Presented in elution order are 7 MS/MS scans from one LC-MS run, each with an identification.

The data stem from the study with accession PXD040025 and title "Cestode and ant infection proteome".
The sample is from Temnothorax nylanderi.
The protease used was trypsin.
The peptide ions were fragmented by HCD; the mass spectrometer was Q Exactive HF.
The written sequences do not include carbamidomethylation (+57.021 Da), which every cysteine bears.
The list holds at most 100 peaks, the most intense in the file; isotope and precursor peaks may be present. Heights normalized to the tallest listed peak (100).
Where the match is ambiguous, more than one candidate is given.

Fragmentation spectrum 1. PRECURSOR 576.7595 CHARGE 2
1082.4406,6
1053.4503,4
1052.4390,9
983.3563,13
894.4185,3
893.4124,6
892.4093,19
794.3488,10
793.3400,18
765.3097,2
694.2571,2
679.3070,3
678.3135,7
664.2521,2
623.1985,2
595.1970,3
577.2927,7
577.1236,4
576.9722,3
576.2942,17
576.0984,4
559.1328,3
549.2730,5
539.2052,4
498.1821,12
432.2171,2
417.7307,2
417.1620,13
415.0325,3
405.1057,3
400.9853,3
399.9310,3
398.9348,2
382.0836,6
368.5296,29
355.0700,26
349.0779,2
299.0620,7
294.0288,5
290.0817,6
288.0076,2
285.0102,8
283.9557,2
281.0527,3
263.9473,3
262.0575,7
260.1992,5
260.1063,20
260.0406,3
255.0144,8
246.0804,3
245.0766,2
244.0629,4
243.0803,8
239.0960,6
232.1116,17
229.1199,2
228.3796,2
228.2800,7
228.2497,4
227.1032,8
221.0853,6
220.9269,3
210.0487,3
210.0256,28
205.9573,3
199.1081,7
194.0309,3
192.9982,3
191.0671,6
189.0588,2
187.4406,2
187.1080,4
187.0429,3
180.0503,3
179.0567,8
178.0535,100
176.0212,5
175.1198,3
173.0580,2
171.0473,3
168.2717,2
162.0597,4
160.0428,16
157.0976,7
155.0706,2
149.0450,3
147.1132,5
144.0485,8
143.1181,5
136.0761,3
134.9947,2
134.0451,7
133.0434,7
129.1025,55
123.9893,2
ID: VCVDECELK selected as M+1 [high, 99%]
Modified residues: only the fixed ones; Matched intensity: 26%; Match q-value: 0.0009; Observed mass: 1151.504 Da (M+1 peak); Residues the ladder does not order: C6-E7
Assigned peaks: y1-H2O+ (129.1025) | imm(C(cam)) (133.0434) | y1+ (147.1132) | a2+ (232.1116) | b2+ (260.1063) | y2+ (260.1992) | y4+ (549.2730) | y5+ (678.3135) | y6+ (793.3400) | y6+ M+1 (794.3488) | y7+ (892.4093) | y7+ M+1 (893.4124) | y7+ M+2 (894.4185) | y8+ (1052.4390) | y8+ M+1 (1053.4503)

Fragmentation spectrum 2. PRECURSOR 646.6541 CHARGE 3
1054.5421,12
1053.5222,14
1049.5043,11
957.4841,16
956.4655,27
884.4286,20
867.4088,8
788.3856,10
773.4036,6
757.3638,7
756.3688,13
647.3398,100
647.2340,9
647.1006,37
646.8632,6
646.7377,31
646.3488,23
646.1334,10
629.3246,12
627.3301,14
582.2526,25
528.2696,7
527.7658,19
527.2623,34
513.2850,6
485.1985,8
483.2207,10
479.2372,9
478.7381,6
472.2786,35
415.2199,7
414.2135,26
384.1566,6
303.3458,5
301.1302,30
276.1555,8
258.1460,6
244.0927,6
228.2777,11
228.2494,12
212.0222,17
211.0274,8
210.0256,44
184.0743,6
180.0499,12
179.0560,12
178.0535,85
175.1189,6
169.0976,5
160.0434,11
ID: YHIVNEQPPANSDPVEK selected as M+1 [high, 99%]
Modified residues: none; Matched intensity: 39%; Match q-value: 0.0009; Observed mass: 1936.940 Da (M+1 peak); Residues the ladder does not order: Y1-H2, P9-A10, N11-D13, P14-V15, E16-K17
Assigned peaks: internal-PA (169.0976) | internal-NE (244.0927) | y2-H2O+ (258.1460) | y2+ (276.1555) | b2+ (301.1302) | b3+ (414.2135) | b3+ M+1 (415.2199) | y4+ (472.2786) | y9++ (478.7381) | y9++ M+1 (479.2372) | internal-PANSD (485.1985) | b4+ (513.2850) | y10++ (527.2623) | y10++ M+1 (527.7658) | y10++ M+2 (528.2696) | internal-PPANSD (582.2526) | b5+ (627.3301) | b6+ (756.3688) | y7+ (788.3856) | b7-NH3+ (867.4088) | b7+ (884.4286) | y9+ (956.4655) | y10+ (1053.5222)

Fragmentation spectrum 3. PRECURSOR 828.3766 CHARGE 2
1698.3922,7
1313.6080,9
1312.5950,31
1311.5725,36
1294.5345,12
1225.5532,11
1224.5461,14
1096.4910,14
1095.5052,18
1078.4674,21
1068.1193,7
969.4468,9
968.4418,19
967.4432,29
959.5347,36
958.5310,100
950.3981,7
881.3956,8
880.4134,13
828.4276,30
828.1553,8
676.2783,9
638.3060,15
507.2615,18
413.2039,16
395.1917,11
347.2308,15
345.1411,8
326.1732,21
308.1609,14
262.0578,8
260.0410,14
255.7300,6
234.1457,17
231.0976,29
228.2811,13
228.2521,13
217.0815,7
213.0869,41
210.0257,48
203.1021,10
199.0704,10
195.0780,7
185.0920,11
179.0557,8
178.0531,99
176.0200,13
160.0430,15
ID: ETISEQSNQMCLSK selected as M+1 [high, 99%]
Modified residues: only the fixed ones; Matched intensity: 41%; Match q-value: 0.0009; Observed mass: 1654.739 Da (M+1 peak); Residues the ladder does not order: E1-T2, N8-Q9, S13-K14
Assigned peaks: a2+ (203.1021) | b2-H2O+ (213.0869) | internal-SE (217.0815) | b2+ (231.0976) | y2+ (234.1457) | b3-H2O+ (326.1732) | internal-SEQ (345.1411) | y3+ (347.2308) | b4-H2O+ (413.2039) | y4+ (507.2615) | y5+ (638.3060) | y7+ (880.4134) | y8-NH3+ (950.3981) | y8+ (967.4432) | y8+ M+1 (968.4418) | y8+ M+2 (969.4468) | y9-NH3+ (1078.4674) | y9+ (1095.5052) | y10+ (1224.5461) | y10+ M+1 (1225.5532) | y11-NH3+ (1294.5345) | y11+ (1311.5725)

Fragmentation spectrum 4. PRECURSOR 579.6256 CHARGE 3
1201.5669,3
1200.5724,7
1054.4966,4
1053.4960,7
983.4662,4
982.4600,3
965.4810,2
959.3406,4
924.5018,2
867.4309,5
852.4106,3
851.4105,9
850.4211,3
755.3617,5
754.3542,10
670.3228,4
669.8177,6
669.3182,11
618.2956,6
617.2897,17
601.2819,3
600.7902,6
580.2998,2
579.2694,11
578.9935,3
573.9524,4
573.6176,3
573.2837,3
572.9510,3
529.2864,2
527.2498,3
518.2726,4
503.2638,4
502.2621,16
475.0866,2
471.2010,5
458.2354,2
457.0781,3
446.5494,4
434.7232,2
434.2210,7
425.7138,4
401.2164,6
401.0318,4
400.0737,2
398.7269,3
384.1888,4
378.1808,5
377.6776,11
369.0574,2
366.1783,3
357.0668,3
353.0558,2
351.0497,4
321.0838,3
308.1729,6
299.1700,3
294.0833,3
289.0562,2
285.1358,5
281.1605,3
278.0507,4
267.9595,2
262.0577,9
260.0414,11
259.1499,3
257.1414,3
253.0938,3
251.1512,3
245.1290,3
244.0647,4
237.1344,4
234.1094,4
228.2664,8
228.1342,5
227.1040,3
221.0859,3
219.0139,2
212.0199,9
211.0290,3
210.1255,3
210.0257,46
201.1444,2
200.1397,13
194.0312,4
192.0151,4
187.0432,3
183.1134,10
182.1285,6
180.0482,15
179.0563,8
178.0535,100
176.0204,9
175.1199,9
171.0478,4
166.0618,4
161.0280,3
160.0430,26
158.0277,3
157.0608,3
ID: QVAVHFADLHDTPER selected as M+2 [high, 99%]
Modified residues: none; Matched intensity: 38%; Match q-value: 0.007; Observed mass: 1735.855 Da (M+2 peak); Residues the ladder does not order: Q1-V2, P13-E14
Assigned peaks: y1+ (175.1199) | a2+ (200.1397) | a2+ M+1 (201.1444) | b2-H2O+ (210.1255) | b2+ (228.1342) | b5-H2O++ (259.1499) | b3-H2O+ (281.1605) | b3+ (299.1700) | internal-AVH (308.1729) | internal-DLH (366.1783) | y6++ (377.6776) | y6++ M+1 (378.1808) | y3-NH3+ (384.1888) | y3+ (401.2164) | b8-H2O++ (425.7138) | y7++ (434.2210) | y7++ M+1 (434.7232) | internal-HFAD (471.2010) | y4+ (502.2621) | y4+ M+1 (503.2638) | b5-NH3+ (518.2726) | y9++ (527.2498) | precursor-H2O+++ (572.9510) | precursor-H2O+++ M+1 (573.2837) | precursor-H2O+++ M+2 (573.6176) | precursor-H2O+++ M+3 (573.9524) | y10++ (600.7902) | y5+ (617.2897) | y5+ M+1 (618.2956) | y11++ (669.3182) | y11++ M+1 (669.8177) | y11++ M+2 (670.3228) | y6+ (754.3542) | y6+ M+1 (755.3617) | b8-H2O+ (850.4211) | b8-NH3+ (851.4105) | b8-NH3+ M+1 (852.4106) | y7+ (867.4309) | y8+ (982.4600) | y8+ M+1 (983.4662) | y9+ (1053.4960) | y9+ M+1 (1054.4966) | y10+ (1200.5724) | y10+ M+1 (1201.5669)

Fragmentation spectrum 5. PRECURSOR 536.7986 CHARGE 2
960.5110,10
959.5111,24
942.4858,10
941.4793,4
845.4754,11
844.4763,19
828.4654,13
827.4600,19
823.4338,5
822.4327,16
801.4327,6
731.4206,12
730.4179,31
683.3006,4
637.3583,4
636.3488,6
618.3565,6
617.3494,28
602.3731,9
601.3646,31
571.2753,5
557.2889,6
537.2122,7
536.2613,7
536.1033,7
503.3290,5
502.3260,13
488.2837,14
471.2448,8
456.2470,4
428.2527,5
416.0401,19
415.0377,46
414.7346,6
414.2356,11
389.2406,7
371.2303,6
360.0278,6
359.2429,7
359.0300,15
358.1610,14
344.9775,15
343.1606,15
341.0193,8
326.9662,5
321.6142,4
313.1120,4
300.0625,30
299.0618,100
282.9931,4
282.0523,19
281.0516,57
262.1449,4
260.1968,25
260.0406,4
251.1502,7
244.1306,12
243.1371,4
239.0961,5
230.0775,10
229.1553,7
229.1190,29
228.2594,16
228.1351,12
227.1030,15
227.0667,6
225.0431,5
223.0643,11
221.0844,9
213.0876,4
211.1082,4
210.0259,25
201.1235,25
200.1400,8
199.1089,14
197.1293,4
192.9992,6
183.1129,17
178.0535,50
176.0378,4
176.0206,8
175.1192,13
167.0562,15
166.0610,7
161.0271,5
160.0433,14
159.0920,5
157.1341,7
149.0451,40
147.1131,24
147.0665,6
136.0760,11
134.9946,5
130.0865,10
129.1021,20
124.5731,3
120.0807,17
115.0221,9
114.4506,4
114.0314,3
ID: LN(deam)NIDLELK [fairly high, 95%]
Modified residues: deamidation on N2; Precursor mass error: +1.4 ppm; Matched intensity: 29%; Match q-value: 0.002; Observed mass: 1071.583 Da; Residues the ladder does not order: none
Assigned peaks: y1-H2O+ (129.1021) | y1-NH3+ (130.0865) | y1+ (147.1131) | a2+ (201.1235) | b2-H2O+ (211.1082) | b2+ (229.1190) | y2+ (260.1968) | b3+ (343.1606) | internal-DLE (358.1610) | y3-H2O+ (371.2303) | y3+ (389.2406) | y7-NH3++ (414.2356) | y7-NH3++ M+1 (414.7346) | a4+ (428.2527) | b4+ (456.2470) | y8-H2O++ (471.2448) | y4+ (502.3260) | y4+ M+1 (503.3290) | b5+ (571.2753) | y5+ (617.3494) | y5+ M+1 (618.3565) | y7-NH3+ (827.4600) | y7-NH3+ M+1 (828.4654) | y7+ (844.4763) | y7+ M+1 (845.4754) | y8-NH3+ (942.4858) | y8+ (959.5111) | y8+ M+1 (960.5110)

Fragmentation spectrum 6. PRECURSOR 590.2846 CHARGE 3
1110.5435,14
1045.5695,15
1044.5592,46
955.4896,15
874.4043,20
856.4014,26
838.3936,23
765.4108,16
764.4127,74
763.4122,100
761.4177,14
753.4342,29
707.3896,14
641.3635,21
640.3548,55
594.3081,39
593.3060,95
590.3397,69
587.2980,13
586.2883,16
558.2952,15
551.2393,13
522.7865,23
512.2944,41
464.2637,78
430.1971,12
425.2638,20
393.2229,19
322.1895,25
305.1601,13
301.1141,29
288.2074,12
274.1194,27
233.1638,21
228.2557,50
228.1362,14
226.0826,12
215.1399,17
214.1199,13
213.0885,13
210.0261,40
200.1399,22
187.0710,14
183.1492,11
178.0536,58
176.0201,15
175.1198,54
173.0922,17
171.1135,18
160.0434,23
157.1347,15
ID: TAGENIADTMGLEAAFR selected as M+2 [fairly high, 95%]
Modified residues: none; Matched intensity: 40%; Observed mass: 1767.832 Da (M+2 peak); Residues the ladder does not order: T1-A2, G3-I6, D8-M10, G11-L12
Assigned peaks: b2+ (173.0922) | y1+ (175.1198) | internal-GEN (301.1141) | y2-NH3+ (305.1601) | y2+ (322.1895) | y3+ (393.2229) | y4+ (464.2637) | b6+ (586.2883) | y5+ (593.3060) | y5+ M+1 (594.3081) | y7+ (763.4122) | y7+ M+1 (764.4127) | y7+ M+2 (765.4108) | y10+ (1110.5435)

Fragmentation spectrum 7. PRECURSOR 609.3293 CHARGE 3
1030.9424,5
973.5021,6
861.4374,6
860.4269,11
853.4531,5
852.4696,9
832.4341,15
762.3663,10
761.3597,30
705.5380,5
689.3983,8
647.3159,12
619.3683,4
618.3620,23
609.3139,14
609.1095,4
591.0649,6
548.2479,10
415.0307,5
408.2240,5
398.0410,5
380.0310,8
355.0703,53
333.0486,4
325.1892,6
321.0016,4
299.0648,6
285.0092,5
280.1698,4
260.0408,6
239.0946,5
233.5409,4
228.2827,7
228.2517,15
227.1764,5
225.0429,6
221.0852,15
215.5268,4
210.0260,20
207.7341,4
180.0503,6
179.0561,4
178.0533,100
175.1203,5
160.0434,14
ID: REDFVNVIYAPLNFK selected as M+1 [high, 99%]
Modified residues: none; Matched intensity: 29%; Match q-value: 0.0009; Observed mass: 1824.966 Da (M+1 peak); Residues the ladder does not order: R1-F4, P11-L12, N13-K15
Assigned peaks: internal-PLN (325.1892) | y3+ (408.2240) | b4+ (548.2479) | y5+ (618.3620) | y5+ M+1 (619.3683) | b5+ (647.3159) | y6+ (689.3983) | b6+ (761.3597) | b6+ M+1 (762.3663) | a7+ (832.4341) | y7+ (852.4696) | b7+ (860.4269) | b7+ M+1 (861.4374)